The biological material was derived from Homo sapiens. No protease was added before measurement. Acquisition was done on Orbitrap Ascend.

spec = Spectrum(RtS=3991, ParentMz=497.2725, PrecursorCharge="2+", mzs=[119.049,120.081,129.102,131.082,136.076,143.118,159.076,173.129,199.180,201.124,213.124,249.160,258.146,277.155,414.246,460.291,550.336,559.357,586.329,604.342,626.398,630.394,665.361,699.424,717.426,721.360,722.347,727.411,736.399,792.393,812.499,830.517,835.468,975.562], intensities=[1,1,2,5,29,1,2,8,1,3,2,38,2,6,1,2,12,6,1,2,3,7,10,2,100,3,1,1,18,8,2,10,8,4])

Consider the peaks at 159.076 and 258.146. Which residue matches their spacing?
A difference of 99.070 is observed; it matches valine (V), residue mass 99.068.

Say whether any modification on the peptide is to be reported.
No modifications to list.

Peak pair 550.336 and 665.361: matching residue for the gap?
The distance between the peaks is 115.025, which fits the residue mass of aspartate (D), 115.027.

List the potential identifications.
SAVADVRLY - near certain

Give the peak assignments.
131.082 [a2], 136.076 [immonium Y], 159.076 [b2], 258.146 [b3], 550.336 [y4], 665.361 [y5], 736.399 [y6], 835.468 [y7]
Likely co-fragmented peptide: YLSAVRATL (2+, m/z 497.29): 277.155 [b2], 460.291 [y4], 559.357 [y5], 630.394 [y6], 717.426 [y7]